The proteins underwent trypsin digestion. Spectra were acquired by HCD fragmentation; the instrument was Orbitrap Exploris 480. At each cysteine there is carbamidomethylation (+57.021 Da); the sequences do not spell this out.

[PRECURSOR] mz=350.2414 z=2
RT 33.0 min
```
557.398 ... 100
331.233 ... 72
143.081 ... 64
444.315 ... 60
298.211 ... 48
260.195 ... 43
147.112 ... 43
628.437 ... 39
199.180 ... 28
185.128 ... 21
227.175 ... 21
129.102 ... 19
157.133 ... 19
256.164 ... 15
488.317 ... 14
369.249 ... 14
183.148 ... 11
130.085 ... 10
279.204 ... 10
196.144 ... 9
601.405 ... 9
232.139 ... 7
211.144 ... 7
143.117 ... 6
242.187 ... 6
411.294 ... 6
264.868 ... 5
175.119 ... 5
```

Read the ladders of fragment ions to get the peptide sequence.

The neutral mass is 698.468 Da for the 2+ precursor at m/z 350.2414.

Start at 19.018 (water plus a proton) and follow the y series from the C-terminus:
y1 147.112: +128.094 = K
y2 260.195: +113.083 = L/I
y3 331.233: +71.038 = A
y4 444.315: +113.082 = L/I
y5 557.398: +113.083 = L/I
y6 628.437: +71.039 = A
End of the y ladder to MH+: 71.04 = A

b ladder (N-terminus first), start = proton (1.007):
b2 143.081: +142.074 = a gap consistent with A + A
b3 256.164: +113.083 = L/I
b4 369.249: +113.085 = L/I
Subtracting water and the last b ion from MH+: 312.22 = a gap consistent with R + R

Answer: the peptide is AALIALK, with calculated mass 698.469 Da. These steps cannot tell L from I.

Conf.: near certain
Annotation:
y1 +K 147.112
y2 +L 260.195
y3 +A 331.233
y4 +I 444.315
y5 +L 557.398
y5^2 279.204
y6 +A 628.437
b2 +AA 143.081
b3 +L 256.164
b4 +I 369.249
y1-H2O 129.102
y1-NH3 130.085
y2-H2O 242.187
int AL-CO 157.133
int AL 185.128
int LI-CO 199.180
int LI 227.175
int ALI 298.211
int LIAL 411.294